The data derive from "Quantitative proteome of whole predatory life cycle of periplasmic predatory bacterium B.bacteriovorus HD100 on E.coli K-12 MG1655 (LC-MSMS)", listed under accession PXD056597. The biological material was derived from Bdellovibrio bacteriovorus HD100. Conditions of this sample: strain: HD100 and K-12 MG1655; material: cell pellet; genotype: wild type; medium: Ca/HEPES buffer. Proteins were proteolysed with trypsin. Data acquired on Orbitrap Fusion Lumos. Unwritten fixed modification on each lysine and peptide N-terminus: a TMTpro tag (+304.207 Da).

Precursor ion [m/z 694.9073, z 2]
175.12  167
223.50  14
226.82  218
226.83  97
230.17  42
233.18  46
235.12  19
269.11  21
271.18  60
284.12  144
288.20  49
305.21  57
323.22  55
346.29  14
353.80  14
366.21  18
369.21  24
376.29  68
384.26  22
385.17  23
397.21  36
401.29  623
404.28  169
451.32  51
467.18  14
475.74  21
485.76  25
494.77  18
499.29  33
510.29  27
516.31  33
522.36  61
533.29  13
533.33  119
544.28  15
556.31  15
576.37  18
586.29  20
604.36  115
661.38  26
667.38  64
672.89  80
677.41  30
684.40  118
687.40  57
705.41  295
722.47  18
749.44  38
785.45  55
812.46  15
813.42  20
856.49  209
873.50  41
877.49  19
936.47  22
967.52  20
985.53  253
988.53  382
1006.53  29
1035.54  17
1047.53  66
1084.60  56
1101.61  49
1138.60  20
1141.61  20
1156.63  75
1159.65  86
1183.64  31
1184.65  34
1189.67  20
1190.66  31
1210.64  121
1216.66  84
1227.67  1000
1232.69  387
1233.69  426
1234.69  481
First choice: VEATPADILR - 99%
Mods: only the fixed ones; Chemical formula: C55[13C]7H106N14[15N]2O19; Precursor error: +0.3 ppm; Explained intensity: 45%; Bonds covered: 8 of 9; From protein: NAD-dependent malic enzyme (maeA, Q6MJE4); Position in protein: 423-432; Species: Bdellovibrio bacteriovorus; Observed mass: 1387.800 Da
Explained peaks:
y(3) 401.29
b(7) 988.53
b(4) 705.41
y(9) 985.53
y(8) 856.49
b(1) 404.28
y(1) 175.12
int PAD 284.12
b(2) 533.33
y(6) 684.40
b(3) 604.36
a(1) 376.29
y(6)-NH3 667.38
y(2)-NH3 271.18
whole tag 305.21
b(4)-H2O 687.40
y(7) 785.45
y(2) 288.20
b(8) 1101.61
b(6) 873.50
int PADI 397.21
y(4)-NH3 499.29
y(4) 516.31
a(4) 677.41
int PADIL 510.29
int TPAD 385.17
y(3)-NH3 384.26
y(9)-H2O 967.52
a(3) 576.37